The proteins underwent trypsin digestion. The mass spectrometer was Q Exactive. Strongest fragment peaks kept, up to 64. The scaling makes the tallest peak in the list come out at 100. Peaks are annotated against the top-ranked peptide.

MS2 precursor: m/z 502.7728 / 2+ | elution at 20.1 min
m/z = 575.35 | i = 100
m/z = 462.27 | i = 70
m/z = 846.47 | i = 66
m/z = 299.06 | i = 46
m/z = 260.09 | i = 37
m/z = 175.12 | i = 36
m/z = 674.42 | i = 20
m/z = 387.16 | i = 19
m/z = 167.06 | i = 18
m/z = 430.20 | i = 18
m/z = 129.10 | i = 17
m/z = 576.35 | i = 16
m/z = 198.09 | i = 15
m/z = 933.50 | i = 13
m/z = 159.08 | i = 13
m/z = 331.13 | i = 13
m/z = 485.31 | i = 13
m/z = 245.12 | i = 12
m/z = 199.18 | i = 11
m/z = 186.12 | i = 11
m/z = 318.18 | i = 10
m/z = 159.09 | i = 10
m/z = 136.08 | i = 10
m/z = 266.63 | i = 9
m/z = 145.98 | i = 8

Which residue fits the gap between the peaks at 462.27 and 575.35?
The interval measures 113.08 and matches leucine or isoleucine (L/I), residue mass 113.08.

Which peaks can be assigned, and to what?
175.12 [y1], 462.27 [y4], 575.35 [y5], 674.42 [y6], 846.47 [y8], 933.50 [y9], 159.08 [b2], 331.13 [b4], 245.12 [y2-17], 198.09 [b3-18], 260.09 [internal SGD]

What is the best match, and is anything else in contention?
ASGDVITVSR
How sure: 0.99
Alternatives: none in contention

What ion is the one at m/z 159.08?
The annotation at m/z 159.08 is b2, which stands for the first 2 residues (AS), charge 1+.